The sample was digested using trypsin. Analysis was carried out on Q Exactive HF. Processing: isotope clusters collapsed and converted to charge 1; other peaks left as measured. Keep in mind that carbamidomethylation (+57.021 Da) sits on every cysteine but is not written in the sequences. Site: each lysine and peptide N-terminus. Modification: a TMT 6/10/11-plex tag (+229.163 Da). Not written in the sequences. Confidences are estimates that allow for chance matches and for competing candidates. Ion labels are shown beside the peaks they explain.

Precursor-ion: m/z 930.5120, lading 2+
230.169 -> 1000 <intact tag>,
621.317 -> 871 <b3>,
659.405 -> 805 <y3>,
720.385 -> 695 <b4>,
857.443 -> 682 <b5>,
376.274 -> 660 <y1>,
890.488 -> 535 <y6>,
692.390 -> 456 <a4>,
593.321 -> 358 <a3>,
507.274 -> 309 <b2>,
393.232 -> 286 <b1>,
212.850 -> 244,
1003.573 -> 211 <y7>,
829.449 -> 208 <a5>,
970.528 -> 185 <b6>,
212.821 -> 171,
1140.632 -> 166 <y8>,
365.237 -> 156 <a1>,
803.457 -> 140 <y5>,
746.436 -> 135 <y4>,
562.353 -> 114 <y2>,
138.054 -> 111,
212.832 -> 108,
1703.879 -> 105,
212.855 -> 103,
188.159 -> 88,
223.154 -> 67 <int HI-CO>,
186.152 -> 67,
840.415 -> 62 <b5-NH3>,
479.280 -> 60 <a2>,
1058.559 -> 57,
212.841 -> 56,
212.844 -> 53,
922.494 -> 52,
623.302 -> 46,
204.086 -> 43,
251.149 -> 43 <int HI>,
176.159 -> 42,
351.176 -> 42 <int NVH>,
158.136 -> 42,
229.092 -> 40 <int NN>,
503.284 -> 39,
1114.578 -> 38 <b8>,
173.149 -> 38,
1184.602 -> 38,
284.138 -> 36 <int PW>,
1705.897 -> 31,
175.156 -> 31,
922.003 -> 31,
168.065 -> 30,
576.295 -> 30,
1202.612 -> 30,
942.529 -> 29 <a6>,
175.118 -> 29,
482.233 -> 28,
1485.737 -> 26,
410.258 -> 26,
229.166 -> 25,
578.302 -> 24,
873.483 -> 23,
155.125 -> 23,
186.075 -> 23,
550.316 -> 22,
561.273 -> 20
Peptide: YNNVHISGSPWK
Estimated confidence: 0.99
Alternative assignments: none found
Chemical formula: C80[13C]8H132N20[15N]2O22
Theoretical neutral mass: 1859.0096 Da
Mass error: -0.1 ppm
Intensity explained: 81%
Backbone bonds with an ion: 11 of 11
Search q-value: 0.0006
Measured neutral mass: 1859.009 Da
Order taken from the database: none